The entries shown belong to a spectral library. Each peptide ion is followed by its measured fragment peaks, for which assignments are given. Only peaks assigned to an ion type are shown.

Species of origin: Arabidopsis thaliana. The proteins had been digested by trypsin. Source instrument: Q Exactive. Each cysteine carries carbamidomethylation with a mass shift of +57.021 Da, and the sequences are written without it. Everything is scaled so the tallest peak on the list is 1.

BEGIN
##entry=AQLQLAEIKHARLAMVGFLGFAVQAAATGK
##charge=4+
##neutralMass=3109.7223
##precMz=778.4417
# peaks
376.225,0.05 <y4>
447.260,0.07 <y5>
518.299,0.14 <y6>
554.333,0.02 <b5>
629.330,0.10 <y7-NH3>
646.358,0.22 <y7>
745.424,0.24 <y8>
754.408,0.03 <b7>
772.461,0.03 <b14²⁺>
799.441,0.06 <y9-NH3>
816.462,0.25 <y9>
837.980,0.06 <b15²⁺>
887.519,0.09 <b16²⁺>
907.507,0.03 <b17-NH3²⁺>
916.026,0.49 <b17²⁺>
963.526,0.12 <y10>
989.560,0.83 <b18²⁺>
1020.554,0.30 <y11>
1046.111,0.21 <b19²⁺>
1074.614,1.00 <b20²⁺>
1133.649,0.12 <y12>
1148.145,0.24 <b21²⁺>
1183.668,0.32 <b22²⁺>
1233.202,0.09 <b23²⁺>
END
Assignment confidence: very strong

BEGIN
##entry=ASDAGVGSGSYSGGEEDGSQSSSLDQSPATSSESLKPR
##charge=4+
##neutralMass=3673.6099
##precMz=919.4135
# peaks
402.169,0.06 <b5>
483.226,0.04 <b6-H2O>
501.232,0.10 <b6>
540.247,0.02 <b7-H2O>
558.256,0.02 <b7>
586.823,0.25 <y11²⁺>
600.388,0.07 <y5>
630.336,0.13 <y12²⁺>
645.285,0.02 <b8>
685.353,0.06 <y13-H2O²⁺>
694.363,0.12 <y13²⁺>
743.377,0.02 <y14-NH3²⁺>
751.879,0.21 <y14²⁺>
771.333,0.03 <b10-H2O>
808.425,0.15 <y15²⁺>
816.460,0.10 <y7>
851.935,0.25 <y16²⁺>
895.455,0.36 <y17²⁺>
903.496,0.15 <y8>
938.972,0.61 <y18²⁺>
994.490,0.15 <y19-NH3²⁺>
1003.004,0.13 <y19²⁺>
1039.431,0.04 <b12>
1046.508,0.11 <y20²⁺>
1075.039,0.35 <y21²⁺>
1132.538,0.19 <y22²⁺>
1172.632,1.00 <y11>
1197.057,0.11 <y23²⁺>
1259.668,0.36 <y12>
1318.600,0.16 <y26²⁺>
1387.723,0.18 <y13>
1502.755,0.20 <y14>
END
Assignment confidence: very strong

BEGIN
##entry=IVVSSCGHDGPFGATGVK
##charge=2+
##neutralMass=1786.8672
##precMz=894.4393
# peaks
404.255,0.15 <y4>
532.303,0.09 <y6>
651.808,0.15 <y13²⁺>
695.318,0.19 <y14²⁺>
738.841,0.52 <y15²⁺>
776.439,0.11 <y8>
788.373,0.84 <y16²⁺>
833.457,0.63 <y9>
837.898,0.20 <y17²⁺>
885.439,0.26 <parent-H2O²⁺>
948.486,0.38 <y10>
955.428,0.11 <b9>
1012.465,0.09 <b10>
1067.507,0.11 <y11-H2O>
1085.542,0.16 <y11>
1142.577,0.22 <y12>
1302.598,0.25 <y13>
1389.622,0.34 <y14>
1476.657,1.00 <y15>
1575.742,0.30 <y16>
END
Assignment confidence: strong

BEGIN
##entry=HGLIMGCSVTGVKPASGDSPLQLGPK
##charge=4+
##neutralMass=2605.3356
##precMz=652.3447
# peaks
376.740,0.14 <y7²⁺>
421.262,0.16 <b4>
525.308,0.04 <y5-NH3>
528.751,0.05 <b10²⁺>
542.331,0.07 <y5>
552.299,0.15 <b5>
609.326,0.08 <b6>
633.837,0.08 <y13²⁺>
655.420,0.11 <y6>
688.884,0.05 <y14-H2O²⁺>
697.885,0.12 <y14²⁺>
752.469,0.32 <y7>
769.354,0.11 <b7>
775.933,0.11 <y16²⁺>
817.461,0.08 <y17-H2O²⁺>
826.455,0.43 <y17²⁺>
838.374,0.24 <b8-H2O>
856.386,0.19 <b8>
875.995,0.06 <y18²⁺>
884.434,0.10 <b18²⁺>
919.503,0.11 <y19²⁺>
927.455,0.04 <a9>
937.442,0.05 <b9-H2O>
955.467,0.10 <b9>
1011.553,0.06 <y10>
1056.500,0.05 <b10>
1098.581,0.12 <y11>
1113.532,0.05 <b11>
1169.624,0.06 <y12>
1212.592,0.12 <b12>
1248.666,0.15 <y13-H2O>
1266.675,1.00 <y13>
END
Assignment confidence: very strong

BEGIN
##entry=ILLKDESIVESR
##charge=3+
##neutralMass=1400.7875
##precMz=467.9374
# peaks
523.264,0.10 <y9-NH3²⁺>
531.775,0.47 <y9²⁺>
588.321,0.30 <y10²⁺>
603.349,0.19 <y5>
644.861,0.19 <y11²⁺>
690.384,0.22 <y6>
781.452,0.15 <b7-H2O>
799.463,0.38 <b7>
819.423,0.27 <y7>
912.543,0.12 <b8>
934.452,1.00 <y8>
1062.548,0.19 <y9>
END
Assignment confidence: very strong

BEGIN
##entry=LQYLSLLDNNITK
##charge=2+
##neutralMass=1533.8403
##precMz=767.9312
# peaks
405.218,0.24 <b3>
457.205,0.08 <LDNN internal>
589.334,0.15 <y5>
704.365,0.21 <y6>
817.438,0.28 <y7>
930.529,0.23 <y8>
1017.563,0.77 <y9>
1130.645,0.43 <y10>
1293.710,1.00 <y11>
END
Assignment confidence: very strong